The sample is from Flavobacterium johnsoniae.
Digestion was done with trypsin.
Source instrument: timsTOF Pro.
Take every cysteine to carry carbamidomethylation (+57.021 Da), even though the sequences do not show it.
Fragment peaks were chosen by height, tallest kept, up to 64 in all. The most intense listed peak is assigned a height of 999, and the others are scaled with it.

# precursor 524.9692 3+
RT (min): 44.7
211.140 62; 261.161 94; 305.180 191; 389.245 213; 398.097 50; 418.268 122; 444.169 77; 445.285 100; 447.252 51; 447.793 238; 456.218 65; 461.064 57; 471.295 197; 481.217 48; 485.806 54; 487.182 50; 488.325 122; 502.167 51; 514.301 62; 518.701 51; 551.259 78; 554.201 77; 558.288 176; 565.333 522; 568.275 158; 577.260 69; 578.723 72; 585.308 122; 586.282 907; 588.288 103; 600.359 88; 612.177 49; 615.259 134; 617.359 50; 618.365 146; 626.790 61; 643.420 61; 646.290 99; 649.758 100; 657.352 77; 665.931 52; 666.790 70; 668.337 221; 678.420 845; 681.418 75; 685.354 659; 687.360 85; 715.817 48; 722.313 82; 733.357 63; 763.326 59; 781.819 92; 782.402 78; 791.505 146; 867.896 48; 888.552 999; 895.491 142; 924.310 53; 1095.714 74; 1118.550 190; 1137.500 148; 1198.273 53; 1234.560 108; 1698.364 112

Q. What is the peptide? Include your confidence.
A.
* KIDNDVPIIFLSAK - firm

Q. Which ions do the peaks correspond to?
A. [(261.161, "int. IF"), (305.180, "y3"), (418.268, "y4"), (444.169, "int. DNDV"), (471.295, "int. PIIF"), (485.806, "y9-NH3^2+"), (558.288, "a5"), (565.333, "y5"), (568.275, "b5-H2O"), (586.282, "b5"), (657.352, "y12-H2O^2+"), (668.337, "b6-NH3"), (678.420, "y6"), (685.354, "b6"), (782.402, "b7"), (791.505, "y7"), (888.552, "y8"), (895.491, "b8")]

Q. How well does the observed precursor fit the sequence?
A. Calculated m/z: 524.9714; error: -4.1 ppm.